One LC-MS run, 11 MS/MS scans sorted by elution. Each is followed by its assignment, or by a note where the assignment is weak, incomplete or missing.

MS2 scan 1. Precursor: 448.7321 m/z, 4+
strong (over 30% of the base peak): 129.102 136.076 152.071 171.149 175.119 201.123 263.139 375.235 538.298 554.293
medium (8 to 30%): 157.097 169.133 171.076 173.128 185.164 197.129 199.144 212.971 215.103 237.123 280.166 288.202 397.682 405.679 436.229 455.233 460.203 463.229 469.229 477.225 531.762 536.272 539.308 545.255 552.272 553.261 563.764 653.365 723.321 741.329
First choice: TYHHTTP[+15.9949]VTSLYSLR
Estimated probability: 30%
Runners-up: n/a
Ion assignments: 136.076 (imm Y) | 175.119 (y_1) | 237.123 (a_2) | 288.202 (y_2) | 375.235 (y_3) | 477.225 (b_8++) | 538.298 (y_4) | 723.321 (b_6-H2O) | 741.329 (b_6)

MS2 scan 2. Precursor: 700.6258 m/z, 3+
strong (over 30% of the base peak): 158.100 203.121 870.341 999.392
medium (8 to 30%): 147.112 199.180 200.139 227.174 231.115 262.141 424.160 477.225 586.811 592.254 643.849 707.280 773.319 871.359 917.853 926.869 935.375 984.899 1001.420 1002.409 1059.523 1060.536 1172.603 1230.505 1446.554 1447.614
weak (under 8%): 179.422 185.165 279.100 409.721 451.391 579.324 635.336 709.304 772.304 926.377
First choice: MVNN[+0.9840]GHSFNVEYDDSQDK
Estimated probability: 70%
Runners-up: MVNNGHSFN[+0.9840]VEYDDSQDK, probability 15%; MVN[+0.9840]NGHSFNVEYDDSQDK, probability 10%
The doubt is over which residue is modified.
Ion assignments, taking the likeliest candidate: 147.112 (y_1) | 203.121 (a_2) | 231.115 (b_2) | 262.141 (y_2) | 477.225 (y_4) | 592.254 (y_5) | 707.280 (y_6) | 870.341 (y_7) | 926.377 (y_16-H2O++) | 926.869 (y_16-NH3++) | 935.375 (y_16++) | 984.899 (y_17++) | 999.392 (y_8) | 1002.409 (b_9) | 1230.505 (b_11)

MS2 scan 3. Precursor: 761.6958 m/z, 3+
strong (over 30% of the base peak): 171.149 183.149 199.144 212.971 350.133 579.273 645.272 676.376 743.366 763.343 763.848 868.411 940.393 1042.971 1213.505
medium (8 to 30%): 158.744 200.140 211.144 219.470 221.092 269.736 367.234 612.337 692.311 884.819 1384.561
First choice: VVYGEPIAAGLGTDGTHHW[+31.9898]DR
Estimated probability: 35%
Runners-up: n/a
Ion assignments: 171.149 (a_2) | 183.149 (internal-PI-CO) | 199.144 (b_2) | 211.144 (internal-PI) | 221.092 (internal-YG) | 350.133 (internal-YGE) | 645.272 (y_4) | 692.311 (y_12++) | 763.343 (y_14++) | 763.848 (y_14++ M+1) | 868.411 (y_16++) | 940.393 (y_7) | 1042.971 (y_19++) | 1213.505 (y_10)

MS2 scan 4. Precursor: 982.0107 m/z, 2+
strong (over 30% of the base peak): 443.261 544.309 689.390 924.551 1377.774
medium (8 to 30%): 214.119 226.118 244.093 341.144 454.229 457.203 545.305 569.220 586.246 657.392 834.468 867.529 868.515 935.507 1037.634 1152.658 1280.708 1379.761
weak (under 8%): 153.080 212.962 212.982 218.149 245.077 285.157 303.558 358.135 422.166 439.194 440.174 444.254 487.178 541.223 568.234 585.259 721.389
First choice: VNAGDQ[+0.9840]PGADLGPLITPQAK
Estimated probability: 98%
Runners-up: n/a
Monoisotopic mass: 1962.0058 Da
Ion assignments: 214.119 (b_2) | 218.149 (y_2) | 226.118 (internal-PQ) | 244.093 (internal-AGD) | 245.077 (internal-DQ[+0.9840]) | 285.157 (b_3) | 341.144 (internal-PGAD) | 358.135 (internal-NAGD) | 439.194 (b_5-H2O) | 440.174 (b_5-NH3) | 443.261 (y_4) | 454.229 (internal-PGADL) | 457.203 (b_5) | 544.309 (y_5) | 568.234 (b_6-H2O) | 569.220 (b_6-NH3) | 586.246 (b_6) | 657.392 (y_6) | 689.390 (y_14++) | 867.529 (y_8) | 924.551 (y_9) | 1037.634 (y_10) | 1152.658 (y_11) | 1280.708 (y_13) | 1377.774 (y_14)

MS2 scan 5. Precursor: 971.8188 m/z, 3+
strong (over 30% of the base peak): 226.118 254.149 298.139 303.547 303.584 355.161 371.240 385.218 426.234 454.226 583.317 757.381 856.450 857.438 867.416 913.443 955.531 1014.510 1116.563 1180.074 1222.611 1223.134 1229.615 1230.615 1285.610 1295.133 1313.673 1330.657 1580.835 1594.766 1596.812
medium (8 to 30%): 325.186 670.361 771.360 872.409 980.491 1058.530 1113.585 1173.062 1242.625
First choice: VGPAEVENALAEH[+15.9949]PAVAESAVVSSPDPVR
Estimated probability: 40%
Runners-up: VGPAEVENALAEHP[+15.9949]AVAESAVVSSPDPVR, probability 30%
The doubt is over which residue is modified.
Ion assignments, taking the likeliest candidate: 226.118 (internal-GPA) | 254.149 (b_3) | 298.139 (internal-PAE) | 325.186 (b_4) | 355.161 (internal-GPAE) | 371.240 (y_3) | 426.234 (a_5) | 454.226 (b_5) | 583.317 (y_5) | 757.381 (y_7) | 856.450 (y_8) | 867.416 (b_9) | 980.491 (b_10) | 1113.585 (y_11) | 1116.563 (y_22++) | 1230.615 (y_24++) | 1242.625 (y_12) | 1295.133 (y_25++) | 1313.673 (y_13) | 1330.657 (y_26++) | 1580.835 (y_16)

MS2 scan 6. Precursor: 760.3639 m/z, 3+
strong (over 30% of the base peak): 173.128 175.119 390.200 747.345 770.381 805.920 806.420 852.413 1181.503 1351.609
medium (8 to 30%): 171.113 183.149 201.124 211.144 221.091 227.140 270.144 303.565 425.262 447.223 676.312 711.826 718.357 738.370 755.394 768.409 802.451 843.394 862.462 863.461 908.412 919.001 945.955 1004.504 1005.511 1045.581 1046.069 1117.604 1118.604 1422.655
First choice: [+27.9949]-VVYGEPIAAGLGTDGTHHWDR
Estimated probability: 85%
Runners-up: n/a
Monoisotopic mass: 2278.0767 Da
Ion assignments: 171.113 (internal-GL) | 175.119 (y_1) | 183.149 (internal-PI-CO) | 211.144 (internal-PI) | 221.091 (internal-YG) | 227.140 (b_2) | 390.200 (b_3) | 447.223 (b_4) | 676.312 (y_12++) | 711.826 (y_13++) | 747.345 (y_14++) | 852.413 (y_16++) | 908.412 (y_7) | 1181.503 (y_10) | 1351.609 (y_12) | 1422.655 (y_13)

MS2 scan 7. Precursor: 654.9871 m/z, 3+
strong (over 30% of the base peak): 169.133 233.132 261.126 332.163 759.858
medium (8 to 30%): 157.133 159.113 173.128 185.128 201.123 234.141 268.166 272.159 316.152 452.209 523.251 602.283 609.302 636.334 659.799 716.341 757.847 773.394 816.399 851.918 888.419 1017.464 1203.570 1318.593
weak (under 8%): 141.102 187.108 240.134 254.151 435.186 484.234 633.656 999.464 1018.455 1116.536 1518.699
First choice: M[+15.9949]IALSIDSVEDHLAW[+31.9898]SK
Estimated probability: 90%
Runners-up: n/a
Monoisotopic mass: 1961.9404 Da
Ion assignments: 157.133 (internal-IA-CO) | 159.113 (internal-SV-CO) | 173.128 (internal-LS-CO) | 185.128 (internal-IA) | 187.108 (internal-SV) | 201.123 (internal-LS) | 233.132 (a_2) | 234.141 (y_2) | 254.151 (internal-ALS-H2O) | 261.126 (b_2) | 268.166 (b_3-CH4SO) | 272.159 (internal-ALS) | 316.152 (internal-SID) | 332.163 (b_3) | 435.186 (y_3-NH3) | 452.209 (y_3) | 523.251 (y_4) | 602.283 (y_10++) | 633.656 (precursor-CH4SO+++) | 636.334 (y_5) | 659.799 (y_11++) | 716.341 (y_12++) | 759.858 (y_13++) | 773.394 (y_6) | 816.399 (y_14++) | 851.918 (y_15++) | 888.419 (y_7) | 999.464 (y_8-H2O) | 1017.464 (y_8) | 1116.536 (y_9) | 1203.570 (y_10) | 1318.593 (y_11) | 1518.699 (y_13)

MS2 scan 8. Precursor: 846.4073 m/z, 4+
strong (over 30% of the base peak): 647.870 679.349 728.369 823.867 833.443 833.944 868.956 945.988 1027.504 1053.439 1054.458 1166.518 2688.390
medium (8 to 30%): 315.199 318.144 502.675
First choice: VLIYNRPHTDM[+15.9949]VPLAPGYYLDW[+31.9898]DEELSK
Estimated probability: 35%
Runners-up: n/a
Ion assignments: 318.144 (internal-PGY) | 728.369 (b_12++) | 823.867 (y_13++) | 833.443 (b_14++) | 833.944 (b_14++ M+1) | 868.956 (b_15++) | 945.988 (b_17++) | 1053.439 (y_8) | 1166.518 (y_9)

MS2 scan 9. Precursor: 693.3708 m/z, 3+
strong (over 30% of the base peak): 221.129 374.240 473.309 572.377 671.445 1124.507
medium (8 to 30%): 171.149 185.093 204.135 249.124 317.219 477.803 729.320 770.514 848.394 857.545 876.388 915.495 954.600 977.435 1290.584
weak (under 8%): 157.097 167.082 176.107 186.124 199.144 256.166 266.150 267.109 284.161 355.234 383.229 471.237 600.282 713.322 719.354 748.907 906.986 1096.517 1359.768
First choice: no reliable match

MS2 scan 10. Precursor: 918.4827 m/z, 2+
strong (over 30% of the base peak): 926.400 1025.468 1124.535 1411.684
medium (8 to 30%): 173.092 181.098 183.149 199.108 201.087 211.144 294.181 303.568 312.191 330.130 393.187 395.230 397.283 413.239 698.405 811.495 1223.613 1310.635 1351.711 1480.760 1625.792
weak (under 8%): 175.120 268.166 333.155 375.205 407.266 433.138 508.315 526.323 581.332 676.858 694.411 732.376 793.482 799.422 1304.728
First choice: LPTITSVVVPTGYDW[+31.9898]R
Estimated probability: 90%
Runners-up: n/a
Monoisotopic mass: 1834.9465 Da
Ion assignments: 175.120 (y_1) | 181.098 (internal-PT-H2O) | 183.149 (a_2) | 199.108 (internal-PT) | 211.144 (b_2) | 294.181 (b_3-H2O) | 312.191 (b_3) | 393.187 (y_2) | 407.266 (b_4-H2O) | 413.239 (internal-PTIT) | 508.315 (b_5-H2O) | 526.323 (b_5) | 694.411 (b_7-H2O) | 793.482 (b_8-H2O) | 811.495 (b_8) | 926.400 (y_7) | 1025.468 (y_8) | 1124.535 (y_9) | 1223.613 (y_10) | 1310.635 (y_11) | 1411.684 (y_12)

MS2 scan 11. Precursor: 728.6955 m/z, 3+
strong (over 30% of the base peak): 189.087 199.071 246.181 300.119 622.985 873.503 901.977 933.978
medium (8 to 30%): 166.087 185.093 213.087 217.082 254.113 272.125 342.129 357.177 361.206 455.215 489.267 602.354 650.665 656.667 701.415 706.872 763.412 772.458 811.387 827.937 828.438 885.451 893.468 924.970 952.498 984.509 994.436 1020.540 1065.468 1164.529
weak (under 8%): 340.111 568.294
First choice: no reliable match

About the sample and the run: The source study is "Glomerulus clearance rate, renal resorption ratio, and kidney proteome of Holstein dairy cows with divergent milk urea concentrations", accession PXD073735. The origin of the sample is Bos taurus. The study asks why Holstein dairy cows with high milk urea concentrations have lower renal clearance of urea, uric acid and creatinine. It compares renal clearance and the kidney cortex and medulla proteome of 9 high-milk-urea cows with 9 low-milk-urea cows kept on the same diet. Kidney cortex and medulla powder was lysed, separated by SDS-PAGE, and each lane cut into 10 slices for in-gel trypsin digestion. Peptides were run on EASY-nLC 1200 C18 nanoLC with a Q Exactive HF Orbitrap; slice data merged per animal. Sample details: strain: German Holstein; material: kidney cortex and medulla; medium: total mixed ration, 15% crude protein. The protease here was trypsin. MS instrument: Q Exactive HF.